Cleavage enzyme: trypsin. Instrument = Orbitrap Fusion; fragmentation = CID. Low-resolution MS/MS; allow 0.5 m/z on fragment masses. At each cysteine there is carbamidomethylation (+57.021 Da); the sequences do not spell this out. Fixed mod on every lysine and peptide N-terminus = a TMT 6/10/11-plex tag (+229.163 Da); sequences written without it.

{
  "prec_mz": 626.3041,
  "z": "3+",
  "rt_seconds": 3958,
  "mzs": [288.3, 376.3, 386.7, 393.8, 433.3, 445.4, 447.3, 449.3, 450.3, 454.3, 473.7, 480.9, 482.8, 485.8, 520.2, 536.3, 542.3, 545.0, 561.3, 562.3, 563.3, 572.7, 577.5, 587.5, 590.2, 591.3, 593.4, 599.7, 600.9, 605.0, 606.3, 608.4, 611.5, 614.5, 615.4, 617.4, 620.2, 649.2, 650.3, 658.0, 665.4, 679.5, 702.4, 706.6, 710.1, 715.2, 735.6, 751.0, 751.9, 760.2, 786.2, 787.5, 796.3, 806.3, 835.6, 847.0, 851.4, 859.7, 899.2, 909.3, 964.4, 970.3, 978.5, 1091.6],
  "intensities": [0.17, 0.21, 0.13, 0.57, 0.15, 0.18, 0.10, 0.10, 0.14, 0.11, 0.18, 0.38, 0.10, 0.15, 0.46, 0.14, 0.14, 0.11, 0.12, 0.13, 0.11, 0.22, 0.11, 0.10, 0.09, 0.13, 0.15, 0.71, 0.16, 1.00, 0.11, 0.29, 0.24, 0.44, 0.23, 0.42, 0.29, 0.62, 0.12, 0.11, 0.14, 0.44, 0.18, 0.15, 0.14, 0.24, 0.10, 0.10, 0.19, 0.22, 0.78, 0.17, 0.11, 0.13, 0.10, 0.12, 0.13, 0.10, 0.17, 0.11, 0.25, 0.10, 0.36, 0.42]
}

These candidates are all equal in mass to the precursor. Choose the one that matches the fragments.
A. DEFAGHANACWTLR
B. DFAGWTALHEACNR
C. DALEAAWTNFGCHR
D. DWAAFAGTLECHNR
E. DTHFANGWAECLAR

DFAGWTALHEACNR, labeled B. The b and y ion matches total 7 for A, 20 for B, 2 for C, 2 for D and 4 for E.

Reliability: 99%
Labelled peaks: 449.3 (y(3)); 520.2 (y(4)); 649.2 (y(5)); 786.2 (y(6)); 393.8 (y(6)²⁺); 899.2 (y(7)); 450.3 (y(7)²⁺); 970.3 (y(8)); 485.8 (y(8)²⁺); 536.3 (y(9)²⁺); 658.0 (y(11)²⁺); 620.2 (b(4)); 806.3 (b(5)); 978.5 (b(7)); 1091.6 (b(8)); 614.5 (b(9)²⁺); 679.5 (b(10)²⁺); 715.2 (b(11)²⁺); 480.9 (b(7)-H2O²⁺); 650.3 (y(5) isotope)